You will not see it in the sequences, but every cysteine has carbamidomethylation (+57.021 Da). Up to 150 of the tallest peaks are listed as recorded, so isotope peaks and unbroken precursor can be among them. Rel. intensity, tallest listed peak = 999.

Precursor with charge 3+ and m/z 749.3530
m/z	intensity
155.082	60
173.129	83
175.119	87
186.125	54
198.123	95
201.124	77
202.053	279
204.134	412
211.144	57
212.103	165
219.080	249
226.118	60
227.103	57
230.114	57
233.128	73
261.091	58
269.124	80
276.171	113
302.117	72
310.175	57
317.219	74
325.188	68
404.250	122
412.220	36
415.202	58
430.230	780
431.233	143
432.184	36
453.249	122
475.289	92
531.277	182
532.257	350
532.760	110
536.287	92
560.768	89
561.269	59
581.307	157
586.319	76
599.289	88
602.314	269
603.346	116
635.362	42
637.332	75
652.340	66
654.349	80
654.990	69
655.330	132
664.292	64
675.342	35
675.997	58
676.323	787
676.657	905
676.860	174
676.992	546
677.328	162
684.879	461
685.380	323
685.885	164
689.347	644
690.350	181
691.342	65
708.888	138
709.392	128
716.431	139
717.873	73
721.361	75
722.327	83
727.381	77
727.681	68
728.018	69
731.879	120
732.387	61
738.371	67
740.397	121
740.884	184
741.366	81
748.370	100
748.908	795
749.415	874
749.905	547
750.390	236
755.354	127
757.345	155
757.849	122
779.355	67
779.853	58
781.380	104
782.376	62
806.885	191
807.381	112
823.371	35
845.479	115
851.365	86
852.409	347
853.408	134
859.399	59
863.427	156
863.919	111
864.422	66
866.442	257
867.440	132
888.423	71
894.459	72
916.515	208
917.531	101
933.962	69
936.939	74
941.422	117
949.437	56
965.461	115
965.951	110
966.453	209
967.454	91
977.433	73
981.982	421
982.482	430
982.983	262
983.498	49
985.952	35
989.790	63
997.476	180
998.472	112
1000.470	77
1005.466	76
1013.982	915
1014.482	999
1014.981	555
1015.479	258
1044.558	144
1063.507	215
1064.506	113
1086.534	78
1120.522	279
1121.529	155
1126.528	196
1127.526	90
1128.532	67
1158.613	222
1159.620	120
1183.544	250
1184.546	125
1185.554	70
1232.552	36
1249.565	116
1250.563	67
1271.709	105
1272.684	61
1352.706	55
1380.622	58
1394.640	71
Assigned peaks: y2+ +GK 204.134, y4+ +PE 430.230, y5+ +T 531.277, y6+ +A 602.314, y7+ +S 689.347, y8+ +Y 852.409, y9+ +N 966.453, y10+ +P 1063.507, y10++ 532.257, y11+ +G 1120.522, y11++ 560.768, y12+ +E 1249.565, y13+ +M 1380.622, y18++ 985.952, b2+ +KF 276.171, b4+ +PY 536.287, b5+ +T 637.332, b7+ +TQ 866.442, b8+ +M 997.476, b9+ +E 1126.528, b10+ +G 1183.544, b12+ +PN 1394.640, b13++ +Y 779.355, y2-H2O+ 186.125, y4-H2O+ 412.220, y12-NH3+ 1232.552, y18-NH3++ 977.433, b6-NH3+ 721.361, int(GPN) 269.124, y4+ 13C 431.233, y10++ 13C 532.760, y11++ 13C 561.269, y7+ 13C 690.350, b13++ 13C 779.853, y8+ 13C 853.408, b7+ 13C 867.440, y9+ 13C 967.454, b8+ 13C 998.472, y10+ 13C 1064.506, y11+ 13C 1121.529, b9+ 13C 1127.526, b9+ 13C2 1128.532, b10+ 13C 1184.546, b10+ 13C2 1185.554, y12+ 13C 1250.563
Shortlist:
#1 KFPYTTQMEGPNYSATPEGK - 99%
Modifications: none | Formula: C100H148N24O33S | Precursor mass error: +0.5 ppm | Matched intensity: 29% | Bonds covered: 14 of 19 | Specificity: one end was not made by the enzyme | Order not shown by the fragments: K1-F2, P3-Y4, T6-Q7, P17-E18, G19-K20

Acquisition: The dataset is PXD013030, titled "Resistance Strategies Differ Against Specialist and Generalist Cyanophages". The sample: organism: Synechococcus; treatment: cyanophage infection. The protease used was trypsin. Data were collected with HCD fragmentation on Q Exactive.